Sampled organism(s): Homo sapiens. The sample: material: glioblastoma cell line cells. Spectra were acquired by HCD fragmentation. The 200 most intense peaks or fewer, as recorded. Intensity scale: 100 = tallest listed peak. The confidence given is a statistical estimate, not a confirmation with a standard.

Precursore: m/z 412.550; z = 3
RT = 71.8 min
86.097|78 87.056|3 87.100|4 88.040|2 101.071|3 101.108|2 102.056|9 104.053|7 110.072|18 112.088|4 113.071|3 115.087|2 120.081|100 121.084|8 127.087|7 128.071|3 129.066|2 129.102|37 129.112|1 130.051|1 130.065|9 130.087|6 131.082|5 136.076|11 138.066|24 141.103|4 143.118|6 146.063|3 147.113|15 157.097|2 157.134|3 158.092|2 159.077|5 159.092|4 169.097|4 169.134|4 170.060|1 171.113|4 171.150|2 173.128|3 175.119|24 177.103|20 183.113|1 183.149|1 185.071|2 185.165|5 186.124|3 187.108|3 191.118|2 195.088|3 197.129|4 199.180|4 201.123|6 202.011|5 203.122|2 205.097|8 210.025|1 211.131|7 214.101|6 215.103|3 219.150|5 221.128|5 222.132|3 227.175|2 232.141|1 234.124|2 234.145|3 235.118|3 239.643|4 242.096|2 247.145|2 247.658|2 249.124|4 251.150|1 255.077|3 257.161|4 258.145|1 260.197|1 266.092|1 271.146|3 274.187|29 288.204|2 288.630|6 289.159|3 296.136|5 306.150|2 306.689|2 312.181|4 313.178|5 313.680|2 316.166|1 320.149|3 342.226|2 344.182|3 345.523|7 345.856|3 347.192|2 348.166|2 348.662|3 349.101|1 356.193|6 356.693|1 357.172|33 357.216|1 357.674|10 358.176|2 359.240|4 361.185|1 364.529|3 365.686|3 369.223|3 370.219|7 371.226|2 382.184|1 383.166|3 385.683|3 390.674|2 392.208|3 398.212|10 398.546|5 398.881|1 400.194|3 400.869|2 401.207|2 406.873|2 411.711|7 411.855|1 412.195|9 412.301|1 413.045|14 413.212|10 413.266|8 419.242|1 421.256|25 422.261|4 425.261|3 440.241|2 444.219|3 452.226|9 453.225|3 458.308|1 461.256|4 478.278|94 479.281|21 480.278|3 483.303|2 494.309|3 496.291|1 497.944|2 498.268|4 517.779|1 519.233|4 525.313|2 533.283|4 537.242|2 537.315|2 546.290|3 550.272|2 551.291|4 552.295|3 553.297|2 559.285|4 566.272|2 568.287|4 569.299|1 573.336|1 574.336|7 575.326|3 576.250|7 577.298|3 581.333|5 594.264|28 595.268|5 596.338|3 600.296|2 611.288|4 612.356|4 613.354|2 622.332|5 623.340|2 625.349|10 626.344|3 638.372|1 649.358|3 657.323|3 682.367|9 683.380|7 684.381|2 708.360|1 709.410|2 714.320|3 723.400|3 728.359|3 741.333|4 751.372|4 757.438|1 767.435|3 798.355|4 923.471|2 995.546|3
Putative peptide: [+43.0058]-TGHSKGFGFVR - 0.65; alternatively TGHSK[+43.0058]GFGFVR - 0.35
Protein: TAR DNA-binding protein 43 (TARDBP, Q13148); Taxon: Homo sapiens; Measured neutral mass: 1234.628 Da
Ion assignments (best match): immonium K = 101.108; immonium H = 110.072; immonium R-NH3 = 112.088; immonium F = 120.081; immonium F isotope = 121.084; immonium R = 129.112; y1-NH3 = 158.092; y1 = 175.119; internal GF-CO = 177.103; internal KG = 186.124; internal GH = 195.088; internal GF = 205.097; y3^2 = 211.131; internal FV-CO = 219.150; y4^2 = 239.643; internal FV = 247.145; y2-NH3 = 257.161; y2 = 274.187; b6^2 = 306.150; y5^2 = 313.178; y5^2 isotope = 313.680; y9^3 = 345.523; y9^3 isotope = 345.856; y10^3 = 364.529; precursor-NH3^3 = 406.873; y3 = 421.256; y3 isotope = 422.261; y8-H2O^2 = 440.241; y4-NH3 = 461.256; y4 = 478.278; y4 isotope = 479.281; y9^2 = 517.779; b5-NH3 = 537.242; y10^2 = 546.290; b6-NH3 = 594.264; b6-NH3 isotope = 595.268; b6 = 611.288; y5 = 625.349; y6 = 682.367; b7-NH3 = 741.333; b8-NH3 = 798.355